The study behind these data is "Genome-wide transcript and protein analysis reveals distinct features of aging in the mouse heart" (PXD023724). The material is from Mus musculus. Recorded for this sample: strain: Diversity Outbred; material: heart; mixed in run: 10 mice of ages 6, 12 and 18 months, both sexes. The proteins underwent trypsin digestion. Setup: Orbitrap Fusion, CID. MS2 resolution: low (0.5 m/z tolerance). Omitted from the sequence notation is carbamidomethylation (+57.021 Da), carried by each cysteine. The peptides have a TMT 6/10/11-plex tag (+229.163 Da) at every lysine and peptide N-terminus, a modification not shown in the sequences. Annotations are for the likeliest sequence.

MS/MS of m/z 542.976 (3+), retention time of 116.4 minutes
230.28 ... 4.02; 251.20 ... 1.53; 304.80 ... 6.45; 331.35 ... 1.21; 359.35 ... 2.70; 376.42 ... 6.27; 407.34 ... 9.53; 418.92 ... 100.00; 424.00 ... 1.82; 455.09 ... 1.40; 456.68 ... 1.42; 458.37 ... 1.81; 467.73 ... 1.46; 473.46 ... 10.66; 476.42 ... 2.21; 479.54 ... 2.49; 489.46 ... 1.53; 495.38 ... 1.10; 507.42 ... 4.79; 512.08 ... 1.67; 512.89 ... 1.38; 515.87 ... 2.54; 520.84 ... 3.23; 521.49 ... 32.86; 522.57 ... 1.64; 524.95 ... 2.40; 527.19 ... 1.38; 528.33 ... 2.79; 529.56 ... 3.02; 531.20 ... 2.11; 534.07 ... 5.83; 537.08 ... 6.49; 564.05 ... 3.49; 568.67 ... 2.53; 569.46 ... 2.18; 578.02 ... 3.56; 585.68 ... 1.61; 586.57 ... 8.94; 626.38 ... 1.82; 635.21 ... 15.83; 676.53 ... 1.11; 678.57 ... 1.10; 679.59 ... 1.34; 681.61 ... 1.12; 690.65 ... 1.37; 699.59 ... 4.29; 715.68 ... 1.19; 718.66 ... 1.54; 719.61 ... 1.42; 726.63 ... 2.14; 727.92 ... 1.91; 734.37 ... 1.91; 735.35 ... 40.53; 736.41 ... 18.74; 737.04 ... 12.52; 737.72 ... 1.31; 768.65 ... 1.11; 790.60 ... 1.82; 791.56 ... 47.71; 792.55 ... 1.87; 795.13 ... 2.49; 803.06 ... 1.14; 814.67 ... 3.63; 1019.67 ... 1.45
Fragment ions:
376.42 y1
473.46 y2
586.57 y3
814.67 y5
476.42 y6++
635.21 y9++
529.56 b3
407.34 b5++
521.49 b7++
578.02 b8++
Proposed peptide: EVAFDVEIPK plus a sodium ion in place of a proton (+21.982 Da), site not determined 0.90
Source protein: Inter-alpha-trypsin inhibitor heavy chain H1 (Itih1, Q61702)
Species: Mus musculus
Observed mass: 1625.906 Da